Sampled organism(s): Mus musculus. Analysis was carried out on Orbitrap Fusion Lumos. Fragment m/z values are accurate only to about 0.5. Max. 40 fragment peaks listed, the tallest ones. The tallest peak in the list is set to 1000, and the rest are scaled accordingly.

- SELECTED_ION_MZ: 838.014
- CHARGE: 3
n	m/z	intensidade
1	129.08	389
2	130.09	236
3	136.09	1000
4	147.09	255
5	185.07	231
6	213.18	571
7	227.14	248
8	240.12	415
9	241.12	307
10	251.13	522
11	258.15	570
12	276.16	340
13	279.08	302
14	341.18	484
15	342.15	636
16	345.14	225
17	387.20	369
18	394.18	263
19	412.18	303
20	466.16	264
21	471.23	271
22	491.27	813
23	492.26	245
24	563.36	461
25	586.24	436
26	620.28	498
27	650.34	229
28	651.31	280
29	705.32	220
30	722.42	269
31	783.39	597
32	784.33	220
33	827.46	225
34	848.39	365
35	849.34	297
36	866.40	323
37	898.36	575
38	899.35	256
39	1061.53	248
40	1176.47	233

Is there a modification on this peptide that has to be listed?
Yes - ammonia loss on the N-terminus.

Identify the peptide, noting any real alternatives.
(-17.03)-QKPENAAGSPDEEDYDYESQEK, very strong

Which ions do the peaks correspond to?
129.08 (y1-H2O) | 136.09 (Y immonium) | 147.09 (y1) | 240.12 (b2) | 258.15 (y2-H2O) | 276.16 (y2) | 466.16 (b4) | 491.27 (y4) | 492.26 (y4 iso1) | 620.28 (y5) | 651.31 (b6) | 705.32 (b7-NH3) | 722.42 (b7) | 783.39 (y6) | 784.33 (y6 iso1) | 848.39 (b9-H2O) | 866.40 (b9) | 898.36 (y7) | 899.35 (y7 iso1) | 1061.53 (y8) | 1176.47 (y9)